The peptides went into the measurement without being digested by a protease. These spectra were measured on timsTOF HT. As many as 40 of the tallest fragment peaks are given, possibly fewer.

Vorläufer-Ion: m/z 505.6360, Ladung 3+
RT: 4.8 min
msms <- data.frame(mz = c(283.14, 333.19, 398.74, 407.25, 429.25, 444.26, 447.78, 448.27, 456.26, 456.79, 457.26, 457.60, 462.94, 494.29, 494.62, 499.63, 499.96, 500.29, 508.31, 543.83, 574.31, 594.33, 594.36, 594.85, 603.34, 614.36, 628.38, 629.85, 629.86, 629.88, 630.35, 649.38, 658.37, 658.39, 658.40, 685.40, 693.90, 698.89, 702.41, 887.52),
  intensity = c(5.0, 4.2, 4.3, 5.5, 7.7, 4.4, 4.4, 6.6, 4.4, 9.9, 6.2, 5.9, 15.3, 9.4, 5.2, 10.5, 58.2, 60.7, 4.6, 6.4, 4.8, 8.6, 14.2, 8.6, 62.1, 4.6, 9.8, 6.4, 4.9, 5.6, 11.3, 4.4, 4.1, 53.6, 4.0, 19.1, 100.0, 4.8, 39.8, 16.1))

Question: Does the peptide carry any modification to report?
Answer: None to report.

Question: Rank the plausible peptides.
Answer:
#1 KAGATAKGKVGGRWK (prob. 99%)

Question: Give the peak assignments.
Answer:
- y2, 333.19
- b9-NH3^2, 398.74
- b9^2, 407.25
- b5, 429.25
- y8^2, 444.26
- b10-H2O^2, 447.78
- b10-NH3^2, 448.27
- b10^2, 456.79
- y14^3, 462.94
- p-H2O^3, 499.63
- p-NH3^3, 499.96
- p-NH3^3 13C, 500.29
- y9^2, 508.31
- y10^2, 543.83
- y11^2, 594.36
- y5, 603.34
- b7, 628.38
- y12^2, 629.88
- y13-H2O^2, 649.38
- y13^2, 658.39
- b8, 685.40
- y14^2, 693.90
- y6, 702.41
- y8, 887.52